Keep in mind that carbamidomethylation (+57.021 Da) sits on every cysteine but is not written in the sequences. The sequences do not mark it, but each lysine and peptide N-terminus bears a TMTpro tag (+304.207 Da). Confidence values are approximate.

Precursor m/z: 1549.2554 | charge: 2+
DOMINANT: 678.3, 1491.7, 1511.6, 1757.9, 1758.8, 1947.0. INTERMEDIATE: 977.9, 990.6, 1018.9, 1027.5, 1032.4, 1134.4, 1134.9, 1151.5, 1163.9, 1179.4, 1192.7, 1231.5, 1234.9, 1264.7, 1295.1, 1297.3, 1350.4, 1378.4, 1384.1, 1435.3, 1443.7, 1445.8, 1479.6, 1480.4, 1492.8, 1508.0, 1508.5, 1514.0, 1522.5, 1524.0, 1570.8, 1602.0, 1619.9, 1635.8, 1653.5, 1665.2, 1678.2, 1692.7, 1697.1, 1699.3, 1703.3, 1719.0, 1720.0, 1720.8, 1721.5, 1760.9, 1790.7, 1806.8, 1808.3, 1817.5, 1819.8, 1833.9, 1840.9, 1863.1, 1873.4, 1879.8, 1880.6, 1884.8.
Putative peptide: GNLGMNCQQALQTLIQETDPGADYR (90%)
Modifications: only the fixed ones
Formula: C123[13C]7H210N36[15N]2O45S2
Theoretical neutral mass: 3096.4929 Da
Precursor mass error: +1.1 ppm
Bond coverage: 6 of 24
Neutral mass: 3096.496 Da
Order not shown by the fragments: G1-Q8, A10-L11, Q12-L14, Q16-D19, P20-R25
Peak annotations: y6 = 678.3, b15 = 1947.0, b11 = 1491.7, b14 = 1833.9, y11 = 1264.7, b11 13C = 1492.8, y10 = 1151.5, b8 = 1179.4, y16 = 1790.7

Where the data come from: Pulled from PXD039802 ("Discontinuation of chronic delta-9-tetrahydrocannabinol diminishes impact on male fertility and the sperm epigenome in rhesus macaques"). Sample species: Macaca mulatta. Experimental condition: run type: fraction series; material: seminal fluid; mixed conditions: pre-THC, moderate THC, heavy THC and post-discontinuation samples plus pooled reference. Digestion was done with trypsin. Spectrometer: Orbitrap Fusion. Fragment masses are of low resolution, good to about 0.5 m/z.